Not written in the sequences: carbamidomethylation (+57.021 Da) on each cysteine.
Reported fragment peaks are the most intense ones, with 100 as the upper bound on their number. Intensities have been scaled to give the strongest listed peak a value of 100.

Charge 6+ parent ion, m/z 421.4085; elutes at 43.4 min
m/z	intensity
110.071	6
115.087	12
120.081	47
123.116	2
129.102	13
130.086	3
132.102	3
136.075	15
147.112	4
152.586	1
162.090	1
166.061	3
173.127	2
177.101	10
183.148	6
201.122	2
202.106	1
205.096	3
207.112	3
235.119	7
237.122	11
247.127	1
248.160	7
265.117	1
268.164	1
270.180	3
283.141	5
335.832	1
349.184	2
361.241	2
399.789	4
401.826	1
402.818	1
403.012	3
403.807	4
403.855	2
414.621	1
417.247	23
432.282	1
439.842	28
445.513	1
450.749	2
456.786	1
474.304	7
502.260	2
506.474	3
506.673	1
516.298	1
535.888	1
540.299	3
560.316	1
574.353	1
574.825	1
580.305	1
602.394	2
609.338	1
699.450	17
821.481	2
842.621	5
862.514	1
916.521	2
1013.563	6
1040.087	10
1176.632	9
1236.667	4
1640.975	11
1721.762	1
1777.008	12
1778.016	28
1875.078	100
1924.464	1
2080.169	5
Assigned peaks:
474.304: y(4)
602.394: y(5) +K
699.450: y(6) +P
862.514: y(7) +Y
1640.975: y(13)
1778.016: y(14) +H
1875.078: y(15) +P
1040.087: y(17)(2+) +GF
502.260: b(5)
207.112: a(2)
177.101: internal GF-28
205.096: internal GF
235.119: internal PH
268.164: internal PIG
110.071: Imm-H
120.081: Imm-F
136.075: Imm-Y
Proposed sequence: FSPIGFPHKRPHFLYPKSRLV
Match probability: 0.90
Formula: C123H183N33O25
Mass error: +0.4 ppm
Order taken from the database: F1-I4, K9-L14, S18-V21

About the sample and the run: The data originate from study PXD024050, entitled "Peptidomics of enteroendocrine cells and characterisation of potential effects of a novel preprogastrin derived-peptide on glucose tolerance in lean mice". Sample origin: Mus musculus. No protease was added before measurement. Analysis was carried out on Q Exactive.